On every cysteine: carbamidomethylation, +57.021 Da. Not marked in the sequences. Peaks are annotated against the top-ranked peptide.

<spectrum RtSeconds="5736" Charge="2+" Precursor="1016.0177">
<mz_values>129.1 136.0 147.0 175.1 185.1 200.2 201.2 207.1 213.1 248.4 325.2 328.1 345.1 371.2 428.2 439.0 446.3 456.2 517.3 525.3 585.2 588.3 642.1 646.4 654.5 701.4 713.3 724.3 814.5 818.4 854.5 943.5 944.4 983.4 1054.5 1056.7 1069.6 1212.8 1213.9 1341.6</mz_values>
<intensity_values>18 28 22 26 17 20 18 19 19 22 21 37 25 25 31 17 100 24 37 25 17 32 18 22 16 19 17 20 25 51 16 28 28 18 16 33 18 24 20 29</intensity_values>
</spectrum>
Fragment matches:
| m/z | ion |
|---|---|
| 147.0 | y1 +K |
| 446.3 | y4 +PTT |
| 517.3 | y5 +A |
| 588.3 | y6 +A |
| 701.4 | y7 +L |
| 814.5 | y8 +L |
| 943.5 | y9 +E |
| 1056.7 | y10 +I |
| 1212.8 | y12 +GV |
| 1341.6 | y13 +E |
| 129.1 | y1-H2O |
| 428.2 | y4-H2O |
| 207.1 | a2 |
| 1213.9 | y12 iso1 |
Peptide matches:
1. YAPDDQEGVIELLAAPTTK	0.99
Elemental formula: C90H143N21O32
Error: +0.0 ppm
Bond coverage: 10 of 18
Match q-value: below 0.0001
Precursor neutral mass: 2030.021 Da
Order not shown by the fragments: Y1-Q6, G8-V9, P16-T18

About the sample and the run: Sample species: Mycolicibacterium smegmatis. Sample conditions: material: whole cells; medium: Middlebrook 7H9; time: mid-exponential phase (OD600 0.8); genotype: nagA deletion mutant. Digestion was done with trypsin. For these measurements the instrument was Orbitrap Fusion. Fragment tolerance: 0.5 m/z.